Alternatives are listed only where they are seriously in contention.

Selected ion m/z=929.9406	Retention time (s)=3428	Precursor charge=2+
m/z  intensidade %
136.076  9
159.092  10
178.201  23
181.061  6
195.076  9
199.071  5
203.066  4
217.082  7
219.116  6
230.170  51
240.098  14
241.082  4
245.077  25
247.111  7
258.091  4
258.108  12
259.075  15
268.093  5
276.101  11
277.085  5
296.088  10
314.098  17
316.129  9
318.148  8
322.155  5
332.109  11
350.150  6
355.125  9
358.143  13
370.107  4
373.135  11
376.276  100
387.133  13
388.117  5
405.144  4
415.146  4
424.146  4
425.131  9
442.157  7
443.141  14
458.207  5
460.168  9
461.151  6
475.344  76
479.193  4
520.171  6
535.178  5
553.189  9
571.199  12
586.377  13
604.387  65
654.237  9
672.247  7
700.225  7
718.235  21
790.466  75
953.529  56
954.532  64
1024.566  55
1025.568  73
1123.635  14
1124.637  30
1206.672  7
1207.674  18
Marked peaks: 136.076 = imm Y, 159.092 = imm W, 199.071 = b2-H2O, 203.066 = int SD, 217.082 = b2, 219.116 = int M(+15.99)V-CO, 230.170 = cleaved tag, 240.098 = int EQ-H2O, 245.077 = int DE, 247.111 = int M(+15.99)V, 258.108 = int EQ, 276.101 = int QM(+15.99), 314.098 = b3-H2O, 316.129 = int WE, 318.148 = int M(+15.99)VA, 322.155 = int YW-CO, 332.109 = b3, 350.150 = int YW, 355.125 = int DEQ-H2O, 373.135 = int DEQ, 376.276 = y1, 387.133 = int EQM(+15.99)-H2O, 405.144 = int EQM(+15.99), 443.141 = b4-H2O, 460.168 = int SDEQ, 461.151 = b4, 475.344 = y2, 479.193 = int YWE, 520.171 = int DEQM(+15.99), 571.199 = b5-H2O, 586.377 = y3-H2O, 604.387 = y3, 672.247 = b6-CH4SO, 718.235 = b6-H2O, 790.466 = y4, 953.529 = y5, 954.532 = y5 iso1, 1024.566 = y6, 1123.635 = y7, 1206.672 = y8-CH4SO
Likeliest peptide: ESDEQM(+15.99)VAYWEVK(+229.16)
Conf.: confident
Modifications: oxidation on M6 and a TMT 6/10/11-plex tag on K13; Chemical formula: C79[13C]4H124N17[15N]O28S; From protein: Phosphatidylcholine transfer protein (Pctp, P53808); Residues: 92-104; Taxon: Mus musculus; Stretches of unproven order: E1-S2, Q5-M6

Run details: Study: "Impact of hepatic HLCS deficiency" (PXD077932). Organism: Mus musculus. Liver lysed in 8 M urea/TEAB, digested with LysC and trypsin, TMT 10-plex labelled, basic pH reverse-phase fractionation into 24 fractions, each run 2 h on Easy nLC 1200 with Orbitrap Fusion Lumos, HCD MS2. Sample details: run type: fraction series; material: liver; genotype: Hlcs floxed; time: 24 h fasted; tmt mix: eGFP-injected control and iCre-injected Hlcs liver knockout; fraction: 11. Protein cleavage by trypsin. Data were collected with HCD fragmentation on Orbitrap Fusion Lumos.